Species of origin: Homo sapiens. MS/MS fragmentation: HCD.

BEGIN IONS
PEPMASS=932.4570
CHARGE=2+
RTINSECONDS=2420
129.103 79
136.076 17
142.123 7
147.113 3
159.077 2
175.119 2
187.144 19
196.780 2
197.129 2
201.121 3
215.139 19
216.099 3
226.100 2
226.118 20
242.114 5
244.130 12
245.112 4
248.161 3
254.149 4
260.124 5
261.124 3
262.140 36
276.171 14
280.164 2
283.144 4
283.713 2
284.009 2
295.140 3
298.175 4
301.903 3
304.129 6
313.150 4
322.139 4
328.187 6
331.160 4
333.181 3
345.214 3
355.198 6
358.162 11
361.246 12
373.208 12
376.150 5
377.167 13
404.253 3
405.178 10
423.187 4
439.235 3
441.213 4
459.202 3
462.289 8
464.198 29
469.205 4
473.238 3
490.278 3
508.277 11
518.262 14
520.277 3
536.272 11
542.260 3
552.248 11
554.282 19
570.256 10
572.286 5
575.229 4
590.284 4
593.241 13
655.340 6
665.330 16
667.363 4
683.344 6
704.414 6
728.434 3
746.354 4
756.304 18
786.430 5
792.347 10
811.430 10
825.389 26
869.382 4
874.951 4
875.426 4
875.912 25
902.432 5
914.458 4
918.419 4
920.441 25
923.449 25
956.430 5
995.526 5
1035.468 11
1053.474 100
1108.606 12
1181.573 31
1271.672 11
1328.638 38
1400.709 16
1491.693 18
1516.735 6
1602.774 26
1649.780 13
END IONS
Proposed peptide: ITGTYFKPSLYESDKD [0.99]
Modifications: none
Formula: C85H126N18O29
Calculated mass: 1862.8938 Da
Precursor error: +3.0 ppm
Explained intensity: 68%
Bonds covered: 13 of 15
Organism: Homo sapiens
Measured neutral mass: 1862.899 Da
Order not shown by the fragments: G3-T4, K15-D16
Assignments: imm. Y = 136.08 | int. TG = 159.08 | a2+ = 187.14 | b2-H2O+ = 197.13 | b2+ = 215.14 | int. TGT-H2O = 242.11 | y2-H2O+ = 244.13 | y2-NH3+ = 245.11 | b3-H2O+ = 254.15 | int. TGT = 260.12 | y2+ = 262.14 | int. FK = 276.17 | int. PSL-H2O = 280.16 | int. PSL = 298.18 | int. GTY-H2O = 304.13 | int. SDK-H2O = 313.15 | int. GTY = 322.14 | int. SDK = 331.16 | a4+ = 345.21 | b4-H2O+ = 355.20 | b4+ = 373.21 | y3+ = 377.17 | int. TGTY = 423.19 | int. YFK = 439.24 | y4+ = 464.20 | int. GTYF = 469.21 | a5+ = 508.28 | b5-H2O+ = 518.26 | b5+ = 536.27 | y5-H2O+ = 575.23 | int. PSLYE = 590.28 | y5+ = 593.24 | b6-H2O+ = 665.33 | b6+ = 683.34 | y12++ = 746.35 | y6+ = 756.30 | b7+ = 811.43 | y14++ = 825.39 | y7+ = 869.38 | y15++ = 875.91 | precursor-H2O++ = 923.45 | y8+ = 956.43 | b9+ = 995.53 | y9-H2O+ = 1035.47 | y9+ = 1053.47 | b10+ = 1108.61 | y10+ = 1181.57 | b11+ = 1271.67 | y11+ = 1328.64 | b12+ = 1400.71 | y12+ = 1491.69 | b14+ = 1602.77 | y14+ = 1649.78